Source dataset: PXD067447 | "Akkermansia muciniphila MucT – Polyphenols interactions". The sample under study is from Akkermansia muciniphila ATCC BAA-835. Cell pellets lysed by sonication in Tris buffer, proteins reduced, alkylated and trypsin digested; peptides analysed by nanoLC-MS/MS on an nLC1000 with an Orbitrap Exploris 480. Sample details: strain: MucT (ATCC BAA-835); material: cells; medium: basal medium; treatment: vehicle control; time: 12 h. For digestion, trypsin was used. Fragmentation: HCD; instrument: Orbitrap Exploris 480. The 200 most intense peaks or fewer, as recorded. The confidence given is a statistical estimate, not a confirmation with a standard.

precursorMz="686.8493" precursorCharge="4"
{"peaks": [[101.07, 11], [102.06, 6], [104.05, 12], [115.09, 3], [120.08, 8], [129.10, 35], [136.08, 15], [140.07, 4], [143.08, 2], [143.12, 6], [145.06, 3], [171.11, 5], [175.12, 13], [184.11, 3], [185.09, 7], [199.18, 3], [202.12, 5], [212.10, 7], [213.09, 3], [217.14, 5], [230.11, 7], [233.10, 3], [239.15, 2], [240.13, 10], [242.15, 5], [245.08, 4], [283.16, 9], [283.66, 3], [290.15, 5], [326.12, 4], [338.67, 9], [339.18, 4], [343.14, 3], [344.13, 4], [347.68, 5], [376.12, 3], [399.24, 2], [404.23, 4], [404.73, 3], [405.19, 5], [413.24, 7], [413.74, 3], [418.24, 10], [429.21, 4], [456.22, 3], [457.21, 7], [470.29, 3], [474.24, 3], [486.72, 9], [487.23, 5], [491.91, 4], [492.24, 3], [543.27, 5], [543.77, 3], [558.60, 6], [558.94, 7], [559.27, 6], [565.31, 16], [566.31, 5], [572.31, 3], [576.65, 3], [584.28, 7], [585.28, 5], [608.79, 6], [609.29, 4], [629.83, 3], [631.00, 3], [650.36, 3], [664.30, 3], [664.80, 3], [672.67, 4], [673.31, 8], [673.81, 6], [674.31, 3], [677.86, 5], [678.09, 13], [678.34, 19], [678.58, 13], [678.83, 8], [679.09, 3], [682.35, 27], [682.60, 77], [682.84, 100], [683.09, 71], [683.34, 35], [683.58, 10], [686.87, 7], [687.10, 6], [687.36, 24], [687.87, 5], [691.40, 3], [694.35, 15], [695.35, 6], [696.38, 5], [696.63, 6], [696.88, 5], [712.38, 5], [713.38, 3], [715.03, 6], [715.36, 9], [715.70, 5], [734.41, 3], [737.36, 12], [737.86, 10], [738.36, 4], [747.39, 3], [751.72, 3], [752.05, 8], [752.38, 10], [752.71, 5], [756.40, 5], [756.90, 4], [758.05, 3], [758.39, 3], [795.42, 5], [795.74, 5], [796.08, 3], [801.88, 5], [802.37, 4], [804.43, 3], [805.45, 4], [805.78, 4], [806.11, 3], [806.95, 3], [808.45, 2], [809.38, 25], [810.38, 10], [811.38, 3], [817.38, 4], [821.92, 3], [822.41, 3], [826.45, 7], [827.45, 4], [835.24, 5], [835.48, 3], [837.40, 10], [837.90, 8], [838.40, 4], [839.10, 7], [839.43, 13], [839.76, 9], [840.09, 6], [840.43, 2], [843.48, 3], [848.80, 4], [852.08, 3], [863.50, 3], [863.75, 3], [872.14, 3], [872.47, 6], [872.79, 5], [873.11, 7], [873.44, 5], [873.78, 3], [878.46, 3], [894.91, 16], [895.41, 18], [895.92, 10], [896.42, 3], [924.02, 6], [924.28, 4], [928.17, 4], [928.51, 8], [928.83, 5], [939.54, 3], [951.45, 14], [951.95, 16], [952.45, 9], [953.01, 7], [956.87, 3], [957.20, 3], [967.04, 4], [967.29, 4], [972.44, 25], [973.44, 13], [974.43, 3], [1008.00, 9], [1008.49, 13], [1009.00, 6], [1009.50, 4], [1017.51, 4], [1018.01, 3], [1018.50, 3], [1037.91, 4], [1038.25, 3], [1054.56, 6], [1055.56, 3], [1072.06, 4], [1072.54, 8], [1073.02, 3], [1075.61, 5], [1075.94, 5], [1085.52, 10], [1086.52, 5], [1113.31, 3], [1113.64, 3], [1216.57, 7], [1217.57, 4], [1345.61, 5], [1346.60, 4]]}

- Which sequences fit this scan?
  QTMLQKLLDAEKEMLYDEFKDR - 99%

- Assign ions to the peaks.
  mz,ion
101.07,a1
102.06,imm. E
104.05,imm. M
120.08,imm. F
136.08,imm. Y
175.12,y1
202.12,a2
212.10,b2-H2O
213.09,b2-NH3
230.11,b2
233.10,int TM
242.15,int LQ
245.08,int DE
283.16,y4^2+
283.66,y4^2+ isotope
290.15,y2
338.67,y5-H2O^2+
339.18,y5-H2O^2+ isotope
343.14,b3-H2O
344.13,b3-NH3
347.68,y5^2+
405.19,y6^2+
413.24,b7-H2O^2+
413.74,b7-H2O^2+ isotope
418.24,y3
457.21,b4-NH3
470.29,int KLLD
474.24,b4
486.72,y7^2+
487.23,y7^2+ isotope
491.91,y11^3+
492.24,y11^3+ isotope
543.27,y8^2+
543.77,y8^2+ isotope
558.60,y13^3+
558.94,y13^3+ isotope
559.27,y13^3+ 2nd isotope
565.31,y4
566.31,y4 isotope
584.28,b5-H2O
608.79,y9^2+
609.29,y9^2+ isotope
664.30,y10-H2O^2+
664.80,y10-H2O^2+ isotope
673.31,y10^2+
673.81,y10^2+ isotope
674.31,y10^2+ 2nd isotope
682.60,p-NH3^4+
682.84,p-NH3^4+ isotope
683.09,p-NH3^4+ 2nd isotope
683.34,p-NH3^4+ 3rd isotope
694.35,y5
695.35,y5 isotope
712.38,b6-H2O
713.38,b6-H2O isotope
715.03,y17^3+
715.36,y17^3+ isotope
737.36,y11^2+
737.86,y11^2+ isotope
738.36,y11^2+ 2nd isotope
756.40,b13-NH3^2+
756.90,b13-NH3^2+ isotope
795.42,y19^3+
801.88,y12^2+
802.37,y12^2+ isotope
809.38,y6
810.38,y6 isotope
811.38,y6 2nd isotope
821.92,b14-NH3^2+
822.41,b14-NH3^2+ isotope
826.45,b7-NH3
827.45,b7-NH3 isotope
837.40,y13^2+
837.90,y13^2+ isotope
838.40,y13^2+ 2nd isotope
839.10,y20^3+
839.43,y20^3+ isotope
839.76,y20^3+ 2nd isotope
840.09,y20^3+ 3rd isotope
843.48,b7
878.46,b15-NH3^2+
894.91,y14^2+
895.41,y14^2+ isotope
895.92,y14^2+ 2nd isotope
896.42,y14^2+ 3rd isotope
939.54,b8-NH3
951.45,y15^2+
951.95,y15^2+ isotope
952.45,y15^2+ 2nd isotope
972.44,y7
973.44,y7 isotope
1008.00,y16^2+
1008.49,y16^2+ isotope
1009.00,y16^2+ 2nd isotope
1009.50,y16^2+ 3rd isotope
1054.56,b9-NH3
1055.56,b9-NH3 isotope
1085.52,y8
1086.52,y8 isotope
1216.57,y9
1217.57,y9 isotope
1345.61,y10
1346.60,y10 isotope

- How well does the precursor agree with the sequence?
  With a calculated m/z of 686.8463, the error comes to +4.4 ppm.

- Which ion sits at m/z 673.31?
  Peak at m/z 673.31, assigned y10^2+: the last 10 residues (EMLYDEFKDR), charge 2+.

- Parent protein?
  Transcription termination/antitermination protein NusA (nusA, B2UQQ4), residues 117 to 138.